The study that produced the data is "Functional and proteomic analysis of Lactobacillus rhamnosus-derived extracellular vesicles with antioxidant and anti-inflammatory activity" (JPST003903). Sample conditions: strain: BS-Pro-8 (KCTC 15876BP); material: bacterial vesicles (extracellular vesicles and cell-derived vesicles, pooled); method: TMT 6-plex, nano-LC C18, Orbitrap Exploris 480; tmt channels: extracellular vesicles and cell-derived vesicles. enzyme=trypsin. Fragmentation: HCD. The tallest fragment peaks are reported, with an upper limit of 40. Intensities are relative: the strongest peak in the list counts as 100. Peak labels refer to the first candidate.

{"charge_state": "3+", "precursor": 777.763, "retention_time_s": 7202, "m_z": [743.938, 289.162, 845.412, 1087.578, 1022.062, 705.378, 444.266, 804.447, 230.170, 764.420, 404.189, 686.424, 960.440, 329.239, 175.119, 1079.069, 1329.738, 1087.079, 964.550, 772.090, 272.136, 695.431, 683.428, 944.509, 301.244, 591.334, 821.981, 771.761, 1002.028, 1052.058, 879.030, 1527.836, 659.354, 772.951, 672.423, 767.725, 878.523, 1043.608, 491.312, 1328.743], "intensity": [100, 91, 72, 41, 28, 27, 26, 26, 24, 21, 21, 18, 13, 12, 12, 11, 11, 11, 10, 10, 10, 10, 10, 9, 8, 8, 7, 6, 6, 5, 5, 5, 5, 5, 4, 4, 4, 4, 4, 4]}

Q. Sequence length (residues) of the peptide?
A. 17 residues long.

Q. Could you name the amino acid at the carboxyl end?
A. R (arginine).

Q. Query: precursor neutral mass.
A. 2330.267 Da, where the mass equals 3 times (m/z − 1.00728).

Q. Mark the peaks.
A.
175.119,y1+
230.170,tag ion
272.136,y2-NH3+
289.162,y2+
301.244,a1+
329.239,b1+
404.189,y3+
444.266,b2+
591.334,b3+
659.354,y10++
683.428,int. PIK[+229.1629]D
686.424,b8++
705.378,b4+
743.938,b9++
764.420,y12++
771.761,p-H2O+++
772.090,p-NH3+++
804.447,b5+
821.981,b11++
845.412,y8+
878.523,b12++
879.030,b12++ isotope
944.509,y15++
960.440,y9+
964.550,b14++
1002.028,y16++
1022.062,b15++
1527.836,y12+

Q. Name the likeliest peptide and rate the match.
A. [+229.1629]-VDFNVPIK[+229.1629]DGVIGDDNR
Confidence: confident